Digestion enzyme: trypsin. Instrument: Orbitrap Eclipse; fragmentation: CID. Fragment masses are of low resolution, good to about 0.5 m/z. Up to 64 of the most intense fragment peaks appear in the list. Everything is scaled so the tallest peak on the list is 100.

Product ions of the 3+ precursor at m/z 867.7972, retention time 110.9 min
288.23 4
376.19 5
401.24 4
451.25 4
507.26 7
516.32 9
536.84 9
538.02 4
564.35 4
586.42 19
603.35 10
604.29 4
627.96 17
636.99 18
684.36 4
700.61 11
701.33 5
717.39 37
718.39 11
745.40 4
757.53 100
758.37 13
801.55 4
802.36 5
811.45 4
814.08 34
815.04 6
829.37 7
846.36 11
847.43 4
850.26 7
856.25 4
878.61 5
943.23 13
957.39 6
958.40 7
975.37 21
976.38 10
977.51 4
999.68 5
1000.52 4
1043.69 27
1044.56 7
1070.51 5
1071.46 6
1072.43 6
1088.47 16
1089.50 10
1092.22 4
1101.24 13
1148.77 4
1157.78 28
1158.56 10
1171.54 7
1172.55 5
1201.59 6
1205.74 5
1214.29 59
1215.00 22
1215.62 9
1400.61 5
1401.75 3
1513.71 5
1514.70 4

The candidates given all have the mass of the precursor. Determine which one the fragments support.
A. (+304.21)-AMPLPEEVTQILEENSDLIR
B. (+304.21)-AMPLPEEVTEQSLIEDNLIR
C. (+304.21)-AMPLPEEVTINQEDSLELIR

A, i.e. (+304.21)-AMPLPEEVTQILEENSDLIR. b and y ions matched to peaks: 18 for A, 13 for B and 11 for C.

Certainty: 99%
Fragment annotation:
m/z 757.53: b11^2
m/z 1214.29: b19^2
m/z 717.39: y6 or b4
m/z 814.08: b12^2
m/z 1157.78: b18^2
m/z 1043.69: b16^2
m/z 975.37: y8
m/z 636.99: b9^2
m/z 1088.47: y9
m/z 943.23: b14^2 or y16^2
m/z 1101.24: b17^2
m/z 700.61: b10^2
m/z 846.36: y7
m/z 976.38: y8 iso1
m/z 1089.50: y9 iso1
m/z 603.35: y5
m/z 516.32: y4
m/z 536.84: b7^2
m/z 958.40: y8-NH3
m/z 1171.54: b8
m/z 829.37: y7-NH3
m/z 507.26: b2
m/z 1071.46: y9-NH3
m/z 1201.59: y10
m/z 957.39: y8-H2O
m/z 1513.71: b11
m/z 878.61: b13^2
m/z 1070.51: y9-H2O
m/z 1400.61: b10
m/z 1172.55: b8 iso1
m/z 999.68: y17^2
m/z 376.19: b1
m/z 847.43: y7 iso1
m/z 401.24: y3
m/z 1514.70: b11 iso1
m/z 288.23: y2
m/z 1401.75: b10 iso1